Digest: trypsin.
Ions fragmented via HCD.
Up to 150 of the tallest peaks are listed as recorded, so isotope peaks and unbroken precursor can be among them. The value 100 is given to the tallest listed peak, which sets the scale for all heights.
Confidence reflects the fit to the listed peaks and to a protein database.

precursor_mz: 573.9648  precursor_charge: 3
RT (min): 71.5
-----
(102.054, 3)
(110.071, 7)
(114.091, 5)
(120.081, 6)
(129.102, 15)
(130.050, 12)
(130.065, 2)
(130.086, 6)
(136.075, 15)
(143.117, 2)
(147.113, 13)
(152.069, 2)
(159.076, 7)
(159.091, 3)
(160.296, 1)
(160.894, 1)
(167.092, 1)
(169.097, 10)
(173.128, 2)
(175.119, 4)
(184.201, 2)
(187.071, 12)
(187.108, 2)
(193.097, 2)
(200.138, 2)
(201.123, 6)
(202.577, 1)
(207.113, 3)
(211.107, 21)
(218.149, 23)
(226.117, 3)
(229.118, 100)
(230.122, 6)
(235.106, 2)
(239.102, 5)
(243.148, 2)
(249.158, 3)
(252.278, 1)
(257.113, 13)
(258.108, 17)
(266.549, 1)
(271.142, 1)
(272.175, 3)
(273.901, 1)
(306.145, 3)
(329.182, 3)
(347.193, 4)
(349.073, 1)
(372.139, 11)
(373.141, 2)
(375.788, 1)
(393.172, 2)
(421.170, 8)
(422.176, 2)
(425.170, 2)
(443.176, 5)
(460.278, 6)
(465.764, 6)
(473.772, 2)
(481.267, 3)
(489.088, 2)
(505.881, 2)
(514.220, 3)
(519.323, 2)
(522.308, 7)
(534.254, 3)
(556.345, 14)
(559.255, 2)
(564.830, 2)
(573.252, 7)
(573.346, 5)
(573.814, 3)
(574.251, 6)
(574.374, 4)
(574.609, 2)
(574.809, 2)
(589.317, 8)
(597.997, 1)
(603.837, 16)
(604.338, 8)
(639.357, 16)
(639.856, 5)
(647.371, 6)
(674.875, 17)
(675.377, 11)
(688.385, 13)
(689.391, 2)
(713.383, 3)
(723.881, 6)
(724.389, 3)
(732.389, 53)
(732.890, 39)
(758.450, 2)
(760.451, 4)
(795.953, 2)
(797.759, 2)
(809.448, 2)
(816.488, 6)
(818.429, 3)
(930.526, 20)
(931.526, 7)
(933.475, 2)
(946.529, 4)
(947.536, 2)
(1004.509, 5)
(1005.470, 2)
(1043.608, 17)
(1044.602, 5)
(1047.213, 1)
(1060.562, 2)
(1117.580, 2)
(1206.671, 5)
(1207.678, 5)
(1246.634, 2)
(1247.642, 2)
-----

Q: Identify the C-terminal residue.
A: Lysine, K.

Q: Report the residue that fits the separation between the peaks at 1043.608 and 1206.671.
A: The two peaks differ by 163.063; this matches tyrosine (Y), residue mass 163.063.

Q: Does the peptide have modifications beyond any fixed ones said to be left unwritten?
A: Yes - acetylation on the N-terminus.

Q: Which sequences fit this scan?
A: [Acetyl]-DVDAAYLNKVELEAK
ID confidence: secure, 99%

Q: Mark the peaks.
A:
102.054,immonium E
129.102,y1-H2O
130.050,a1
130.086,y1-NH3
136.075,immonium Y
147.113,y1
159.076,int(DA-CO)
187.071,int(DA)
200.138,y2-H2O
201.123,y2-NH3
207.113,int(AY-CO)
218.149,y2
229.118,a2
230.122,a2 isotope
235.106,int(AY)
239.102,b2-H2O
257.113,b2
258.108,int(DAA)
306.145,int(AAY)
329.182,y3-H2O
347.193,y3
372.139,b3
373.141,b3 isotope
421.170,int(DAAY)
422.176,int(DAAY) isotope
425.170,b4-H2O
443.176,b4
460.278,y4
465.764,y8 2+
522.308,y9 2+
589.317,y5
603.837,y10 2+
604.338,y10 2+ isotope
639.357,y11 2+
639.856,y11 2+ isotope
674.875,y12 2+
675.377,y12 2+ isotope
688.385,y6
689.391,y6 isotope
723.881,y13-NH3 2+
732.389,y13 2+
732.890,y13 2+ isotope
816.488,y7
930.526,y8
931.526,y8 isotope
1043.608,y9
1206.671,y10
1207.678,y10 isotope

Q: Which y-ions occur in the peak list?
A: y1, y2, y3, y4, y5, y6, y7, y8, y9, y10, y11, y12 and y13.

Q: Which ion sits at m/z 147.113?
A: The peak at m/z 147.113 is the ion y1, which here means the last residue (K), charge 1+.

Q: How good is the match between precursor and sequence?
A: -0.1 ppm, based on a calculated m/z of 573.9648.